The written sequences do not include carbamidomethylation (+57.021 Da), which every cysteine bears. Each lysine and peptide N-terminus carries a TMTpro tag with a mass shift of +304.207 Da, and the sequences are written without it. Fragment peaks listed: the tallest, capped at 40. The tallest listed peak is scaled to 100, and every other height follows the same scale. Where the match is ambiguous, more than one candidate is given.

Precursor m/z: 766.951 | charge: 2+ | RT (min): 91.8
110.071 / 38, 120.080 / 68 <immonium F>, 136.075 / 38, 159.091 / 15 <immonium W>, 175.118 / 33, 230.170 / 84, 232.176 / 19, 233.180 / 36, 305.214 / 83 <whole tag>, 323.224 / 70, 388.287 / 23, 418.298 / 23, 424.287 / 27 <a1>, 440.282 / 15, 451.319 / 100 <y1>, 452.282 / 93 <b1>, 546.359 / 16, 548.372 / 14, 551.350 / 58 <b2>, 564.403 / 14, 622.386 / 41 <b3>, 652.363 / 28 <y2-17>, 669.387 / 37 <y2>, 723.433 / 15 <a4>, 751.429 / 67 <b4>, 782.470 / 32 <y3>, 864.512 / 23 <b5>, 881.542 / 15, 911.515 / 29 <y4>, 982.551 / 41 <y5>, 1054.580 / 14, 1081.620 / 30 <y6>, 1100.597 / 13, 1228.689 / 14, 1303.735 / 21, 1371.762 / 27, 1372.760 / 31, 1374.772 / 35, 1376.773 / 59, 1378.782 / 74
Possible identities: {"FVAELW(+31.99)K": 0.90}
Modified residues: dioxidation on W6
Explained intensity: 52%
Organism: Homo sapiens
Neutral mass: 1531.887 Da

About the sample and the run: Sampled organism(s): Homo sapiens. The protein sample was treated with trypsin for digestion. Spectra were recorded on Orbitrap Exploris 480 using HCD fragmentation.